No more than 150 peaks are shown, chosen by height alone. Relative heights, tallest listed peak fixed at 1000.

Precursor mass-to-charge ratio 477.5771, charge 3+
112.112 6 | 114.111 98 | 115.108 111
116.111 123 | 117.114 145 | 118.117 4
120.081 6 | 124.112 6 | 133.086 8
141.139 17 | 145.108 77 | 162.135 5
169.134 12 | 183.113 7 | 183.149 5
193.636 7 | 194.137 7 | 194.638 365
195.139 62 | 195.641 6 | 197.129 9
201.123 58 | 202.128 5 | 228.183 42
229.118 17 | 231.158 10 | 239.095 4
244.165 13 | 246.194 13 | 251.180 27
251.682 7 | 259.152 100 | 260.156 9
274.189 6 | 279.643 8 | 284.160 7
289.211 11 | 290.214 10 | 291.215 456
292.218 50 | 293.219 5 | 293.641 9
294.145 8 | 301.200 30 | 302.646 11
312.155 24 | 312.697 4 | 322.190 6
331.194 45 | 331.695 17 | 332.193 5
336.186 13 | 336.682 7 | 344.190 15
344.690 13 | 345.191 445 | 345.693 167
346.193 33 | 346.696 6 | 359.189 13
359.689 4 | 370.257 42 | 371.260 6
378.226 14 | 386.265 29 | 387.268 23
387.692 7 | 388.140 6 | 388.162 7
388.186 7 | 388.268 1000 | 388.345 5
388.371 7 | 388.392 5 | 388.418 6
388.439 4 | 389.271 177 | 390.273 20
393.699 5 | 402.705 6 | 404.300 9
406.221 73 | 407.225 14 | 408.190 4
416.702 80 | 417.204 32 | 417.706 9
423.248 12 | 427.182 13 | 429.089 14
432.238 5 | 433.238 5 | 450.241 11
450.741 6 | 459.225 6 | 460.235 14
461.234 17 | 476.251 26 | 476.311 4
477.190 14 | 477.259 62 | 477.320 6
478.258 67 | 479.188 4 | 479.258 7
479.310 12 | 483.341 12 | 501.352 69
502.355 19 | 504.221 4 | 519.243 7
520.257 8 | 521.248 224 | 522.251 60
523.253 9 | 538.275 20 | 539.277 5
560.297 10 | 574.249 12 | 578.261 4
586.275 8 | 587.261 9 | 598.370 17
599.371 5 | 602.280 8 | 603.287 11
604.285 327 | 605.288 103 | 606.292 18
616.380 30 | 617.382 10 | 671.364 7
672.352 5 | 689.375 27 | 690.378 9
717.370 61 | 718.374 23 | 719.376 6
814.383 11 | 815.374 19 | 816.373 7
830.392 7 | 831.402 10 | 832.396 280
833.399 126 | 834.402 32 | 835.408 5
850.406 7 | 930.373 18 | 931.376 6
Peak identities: y1 +K[+144.1021] 291.215, y2 +P 388.268, y2^2 194.638, y3 +L 501.352, y3^2 251.180, y4 +D 616.380, b1 +[+144.1021]-N 259.152, b2 +F 406.221, b3 +D 521.248, b6 +T[+79.9663]LD 930.373, y1-17 274.189, y2-18 370.257, y3-18 483.341, y4-18 598.370, b3-17 504.221, b4-98 604.285, b5-98 717.370, b6-98 832.396, a1 231.158, a2 378.226, int LD-28 201.123, int LD 229.118, imm F 120.081, intact tag 145.108, tag reporter 114.111, tag reporter 115.108, tag reporter 116.111, tag reporter 117.114, tag reporter M+1 118.117, y2^2 M+1 195.139, y2^2 M+2 195.641, int LD-28 M+1 202.128, y3^2 M+1 251.682, b1 M+1 260.156, y1 M+1 292.218, y1 M+2 293.219, y2-18 M+1 371.260, b2 M+1 407.225, y3 M+1 502.355, b3 M+1 522.251, b3 M+2 523.253, y4-18 M+1 599.371, b4-98 M+1 605.288, b4-98 M+2 606.292, y4 M+1 617.382, b5-98 M+1 718.374, b5-98 M+2 719.376, b6-98 M+1 833.399, b6-98 M+2 834.402, b6-98 M+3 835.408, b6 M+1 931.376
Putative peptide: [+144.1021]-NFDT[+79.9663]LDLPK[+144.1021]
Confidence: almost certain, 99%
PTMs: an iTRAQ 4-plex tag on the N-terminus, phosphorylation on T4 and an iTRAQ 4-plex tag on K9
Monoisotopic mass: 1429.7098 Da
Precursor error: -0.2 ppm
Backbone bonds with an ion: 7 of 8
Source protein: Splicing regulator ARVCF (ARVCF, O00192)
Location: 639-647
Taxon: Homo sapiens
Precursor neutral mass: 1429.709 Da
Residues the ladder does not order: T4-L5

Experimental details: Taxonomy: Homo sapiens. Quantitative phosphoproteomics comparing a metastatic clone of the colorectal cancer cell line HCT116 with its non-metastatic parent clone. Conditions of this sample: strain: HCT116; material: cells; extract: IMAC phosphopeptide enrichment; itraq mix: metastatic clone (116, 117) and non-metastatic parent clone (114, 115). Protease: trypsin. MS/MS acquired on LTQ Orbitrap Velos.